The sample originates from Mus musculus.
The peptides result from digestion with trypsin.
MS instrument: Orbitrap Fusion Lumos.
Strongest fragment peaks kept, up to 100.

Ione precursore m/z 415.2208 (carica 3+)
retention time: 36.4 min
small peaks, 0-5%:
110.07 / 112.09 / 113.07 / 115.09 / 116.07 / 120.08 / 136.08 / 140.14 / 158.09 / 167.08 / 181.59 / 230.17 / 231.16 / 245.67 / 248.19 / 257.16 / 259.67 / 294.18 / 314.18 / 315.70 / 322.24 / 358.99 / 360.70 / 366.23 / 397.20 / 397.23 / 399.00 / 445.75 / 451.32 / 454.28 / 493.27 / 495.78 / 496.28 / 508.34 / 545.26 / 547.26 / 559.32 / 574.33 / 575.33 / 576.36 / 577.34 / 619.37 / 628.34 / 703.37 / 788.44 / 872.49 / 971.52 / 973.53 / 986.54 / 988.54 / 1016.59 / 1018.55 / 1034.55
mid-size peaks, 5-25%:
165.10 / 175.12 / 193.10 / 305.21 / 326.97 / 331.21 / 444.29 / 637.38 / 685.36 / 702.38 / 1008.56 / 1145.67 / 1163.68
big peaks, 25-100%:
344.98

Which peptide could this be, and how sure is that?
(tmtpro)-RGS(ph)DIGVR (confident, 99%)

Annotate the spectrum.
112.09 imm. R-NH3, 158.09 y_1-NH3, 175.12 y_1, 231.16 b_1 2+, 257.16 y_2-NH3, 259.67 b_2 2+, 294.18 b_3-H3PO4 2+, 305.21 whole tag, 314.18 y_3-NH3, 331.21 y_3, 444.29 y_4, 559.32 y_5, 628.34 y_6-H3PO4, 685.36 y_7-H3PO4, 702.38 b_4-H3PO4, 872.49 b_6-H3PO4